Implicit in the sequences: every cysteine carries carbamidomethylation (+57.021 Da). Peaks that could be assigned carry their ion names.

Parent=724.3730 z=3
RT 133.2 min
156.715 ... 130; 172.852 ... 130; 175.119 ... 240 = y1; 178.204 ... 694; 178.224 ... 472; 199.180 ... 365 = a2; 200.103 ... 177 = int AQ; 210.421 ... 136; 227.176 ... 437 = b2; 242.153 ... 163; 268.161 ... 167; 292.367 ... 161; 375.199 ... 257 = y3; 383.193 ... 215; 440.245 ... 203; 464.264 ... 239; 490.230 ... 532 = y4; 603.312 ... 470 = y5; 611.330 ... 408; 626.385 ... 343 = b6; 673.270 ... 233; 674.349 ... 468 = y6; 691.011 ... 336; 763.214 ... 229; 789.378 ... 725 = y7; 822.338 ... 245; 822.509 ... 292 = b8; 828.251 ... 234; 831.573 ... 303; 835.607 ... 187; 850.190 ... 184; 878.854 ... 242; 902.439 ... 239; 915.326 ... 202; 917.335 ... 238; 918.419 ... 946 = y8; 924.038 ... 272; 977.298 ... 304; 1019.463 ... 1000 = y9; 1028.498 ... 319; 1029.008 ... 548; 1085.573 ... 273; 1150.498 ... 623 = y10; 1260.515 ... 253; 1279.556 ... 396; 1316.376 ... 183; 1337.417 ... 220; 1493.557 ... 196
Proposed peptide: ILLQGTPVAQMTEDAIDAER (99%)
Explained intensity: 43%; Bonds covered: 12 of 19

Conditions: The biological source of the sample is Macaca mulatta. Conditions of this sample: material: depleted plasma; health: cortical injury of primary motor cortex; time: 14 days after injury (before second infusion). The proteins were cleaved with trypsin. Instrument: Orbitrap Fusion Lumos; fragmentation: HCD.